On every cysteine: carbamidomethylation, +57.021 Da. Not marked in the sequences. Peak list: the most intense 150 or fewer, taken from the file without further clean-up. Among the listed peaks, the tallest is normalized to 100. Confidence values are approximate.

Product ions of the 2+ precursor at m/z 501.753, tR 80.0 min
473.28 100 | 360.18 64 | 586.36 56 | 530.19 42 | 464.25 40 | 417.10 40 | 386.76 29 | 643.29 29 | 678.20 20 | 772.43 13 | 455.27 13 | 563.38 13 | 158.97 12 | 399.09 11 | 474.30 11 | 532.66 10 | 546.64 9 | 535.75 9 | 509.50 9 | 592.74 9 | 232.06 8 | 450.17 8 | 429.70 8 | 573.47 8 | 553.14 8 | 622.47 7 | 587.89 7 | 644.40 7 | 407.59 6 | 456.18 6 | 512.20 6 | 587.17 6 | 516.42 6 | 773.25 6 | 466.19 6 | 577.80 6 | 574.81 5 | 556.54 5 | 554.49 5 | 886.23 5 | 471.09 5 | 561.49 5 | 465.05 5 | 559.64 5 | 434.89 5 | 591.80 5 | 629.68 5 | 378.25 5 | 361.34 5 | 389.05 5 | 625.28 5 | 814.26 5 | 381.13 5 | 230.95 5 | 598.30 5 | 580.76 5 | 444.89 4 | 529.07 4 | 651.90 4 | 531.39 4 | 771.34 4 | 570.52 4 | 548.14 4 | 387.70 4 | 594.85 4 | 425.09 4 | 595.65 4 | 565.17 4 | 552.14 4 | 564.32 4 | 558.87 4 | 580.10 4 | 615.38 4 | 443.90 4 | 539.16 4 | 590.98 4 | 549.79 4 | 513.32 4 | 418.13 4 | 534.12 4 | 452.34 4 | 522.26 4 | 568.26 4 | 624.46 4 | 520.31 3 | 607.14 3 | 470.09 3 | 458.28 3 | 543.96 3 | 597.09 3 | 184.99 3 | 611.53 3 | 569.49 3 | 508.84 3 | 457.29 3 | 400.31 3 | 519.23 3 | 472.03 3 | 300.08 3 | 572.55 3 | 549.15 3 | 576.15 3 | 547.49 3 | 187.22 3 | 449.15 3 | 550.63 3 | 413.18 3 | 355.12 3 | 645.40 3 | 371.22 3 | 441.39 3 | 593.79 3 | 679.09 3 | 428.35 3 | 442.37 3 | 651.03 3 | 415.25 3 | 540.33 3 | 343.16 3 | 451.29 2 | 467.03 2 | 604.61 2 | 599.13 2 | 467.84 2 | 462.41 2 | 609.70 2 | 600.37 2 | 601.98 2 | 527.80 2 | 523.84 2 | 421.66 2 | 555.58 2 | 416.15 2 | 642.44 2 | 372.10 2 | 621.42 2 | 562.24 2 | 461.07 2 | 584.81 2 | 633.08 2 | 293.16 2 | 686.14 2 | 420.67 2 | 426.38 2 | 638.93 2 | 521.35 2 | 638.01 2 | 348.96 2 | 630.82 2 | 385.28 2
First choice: DDWLIQRG (prob. 99%)
Modified residues: none | Elemental formula: C44H67N13O14 | Calculated mass: 1001.4930 Da | Bond coverage: 6 of 7 | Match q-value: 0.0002 | From protein: Sporulation-specific protein 15 (spo15, Q10411) | Observed mass: 1001.491 Da | Order not shown by the fragments: none
Peak labels: [(473.28, "y4"), (360.18, "y3"), (586.36, "y5"), (530.19, "b4"), (464.25, "b7++"), (417.10, "b3"), (386.76, "y6++"), (643.29, "b5"), (772.43, "y6"), (455.27, "y4-H2O or b7-H2O++"), (158.97, "immonium W"), (399.09, "b3-H2O"), (474.30, "y4 13C"), (232.06, "y2"), (644.40, "b5 13C"), (512.20, "b4-H2O"), (587.17, "y5 13C"), (773.25, "y6 13C"), (361.34, "y3 13C"), (625.28, "b5-H2O"), (771.34, "b6"), (418.13, "b3 13C")]

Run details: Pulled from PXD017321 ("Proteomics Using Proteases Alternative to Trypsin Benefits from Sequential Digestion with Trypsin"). The sample was obtained from Schizosaccharomyces pombe OY26. The sample: strain: oy26; material: whole cell lysate; extract: in-gel digest with AspN. Enzyme used for proteolysis: Asp-N. Spectra were recorded on LTQ Orbitrap Elite using CID fragmentation. Fragment masses are of low resolution, good to about 0.5 m/z.